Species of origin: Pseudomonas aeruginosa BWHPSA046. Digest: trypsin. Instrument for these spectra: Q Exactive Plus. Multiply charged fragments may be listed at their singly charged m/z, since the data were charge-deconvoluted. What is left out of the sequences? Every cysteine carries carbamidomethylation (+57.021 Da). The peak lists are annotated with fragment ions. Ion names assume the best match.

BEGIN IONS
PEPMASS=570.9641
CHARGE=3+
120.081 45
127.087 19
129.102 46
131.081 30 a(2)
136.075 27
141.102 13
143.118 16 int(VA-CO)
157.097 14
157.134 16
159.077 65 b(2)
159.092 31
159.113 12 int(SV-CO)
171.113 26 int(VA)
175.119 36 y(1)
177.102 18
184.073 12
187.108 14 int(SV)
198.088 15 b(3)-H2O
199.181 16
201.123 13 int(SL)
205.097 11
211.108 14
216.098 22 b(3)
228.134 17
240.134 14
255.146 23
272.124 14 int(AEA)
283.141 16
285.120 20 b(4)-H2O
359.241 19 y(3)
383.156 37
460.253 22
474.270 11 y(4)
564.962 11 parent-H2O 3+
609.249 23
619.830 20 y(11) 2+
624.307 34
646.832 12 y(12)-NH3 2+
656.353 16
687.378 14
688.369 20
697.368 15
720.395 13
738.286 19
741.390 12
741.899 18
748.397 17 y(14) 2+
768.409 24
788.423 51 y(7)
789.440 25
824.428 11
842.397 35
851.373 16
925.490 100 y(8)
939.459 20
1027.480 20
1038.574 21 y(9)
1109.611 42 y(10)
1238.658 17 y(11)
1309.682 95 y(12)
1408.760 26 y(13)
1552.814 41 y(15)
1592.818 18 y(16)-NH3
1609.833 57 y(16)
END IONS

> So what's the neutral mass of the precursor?
Neutral mass: 1709.870 Da; formula: (m/z − 1.00728) × 3.

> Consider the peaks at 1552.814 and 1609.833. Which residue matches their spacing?
The gap equals 57.019 and corresponds to glycine (G), which has a residue mass of 57.021.

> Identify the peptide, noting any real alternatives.
TGGSVAEALHNSLDLAR
Assignment confidence: 99%

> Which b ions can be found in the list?
b2 and b3.